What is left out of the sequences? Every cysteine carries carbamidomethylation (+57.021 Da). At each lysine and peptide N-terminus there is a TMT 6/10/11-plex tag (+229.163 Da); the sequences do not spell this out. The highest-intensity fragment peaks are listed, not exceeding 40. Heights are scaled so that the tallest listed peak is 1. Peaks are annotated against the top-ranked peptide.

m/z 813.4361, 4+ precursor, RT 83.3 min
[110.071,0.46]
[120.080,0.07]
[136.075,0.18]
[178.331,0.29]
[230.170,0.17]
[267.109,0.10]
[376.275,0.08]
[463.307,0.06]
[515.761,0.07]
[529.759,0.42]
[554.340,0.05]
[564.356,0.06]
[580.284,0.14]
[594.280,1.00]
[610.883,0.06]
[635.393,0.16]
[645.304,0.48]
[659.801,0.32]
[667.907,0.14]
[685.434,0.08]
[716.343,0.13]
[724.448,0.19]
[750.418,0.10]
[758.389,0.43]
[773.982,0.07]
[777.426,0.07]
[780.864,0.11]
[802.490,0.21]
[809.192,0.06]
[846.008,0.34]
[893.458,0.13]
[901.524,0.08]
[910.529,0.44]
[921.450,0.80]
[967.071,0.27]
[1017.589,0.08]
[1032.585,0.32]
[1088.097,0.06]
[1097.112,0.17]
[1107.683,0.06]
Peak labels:
imm(H): 110.071
imm(Y): 136.075
cleaved tag: 230.170
HE internal: 267.109
y1: 376.275
y2: 463.307
b7(2+): 529.759
y6(2+): 554.340
y3: 564.356
b8(2+): 594.280
y7(2+): 610.883
y4: 635.393
b4: 645.304
b9(2+): 659.801
y8(2+): 667.907
b10(2+): 716.343
y9(2+): 724.448
y5: 750.418
b5: 758.389
y10(2+): 773.982
y17(3+): 777.426
b11(2+): 780.864
y11(2+): 802.490
y12(2+): 846.008
a6: 893.458
y13-H2O(2+): 901.524
y13(2+): 910.529
b6: 921.450
y14(2+): 967.071
y15(2+): 1032.585
y16(2+): 1097.112
y6: 1107.683
Match: EGNDLYHEMIESGVINLKDATSK
Match confidence: 99%
Mods: only the fixed ones
Elemental formula: C133[13C]12H235N32[15N]3O46S
Theoretical neutral mass: 3249.7160 Da
Precursor error: -0.2 ppm
Share of listed intensity explained: 90%
Backbone bonds with an ion: 19 of 22

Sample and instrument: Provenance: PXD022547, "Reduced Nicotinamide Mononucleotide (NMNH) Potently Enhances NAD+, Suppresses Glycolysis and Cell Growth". Organism of origin: Homo sapiens. Conditions of this sample: material: cultured cells. The digest was prepared with trypsin. MS instrument: Orbitrap Fusion Lumos | fragmentation: HCD.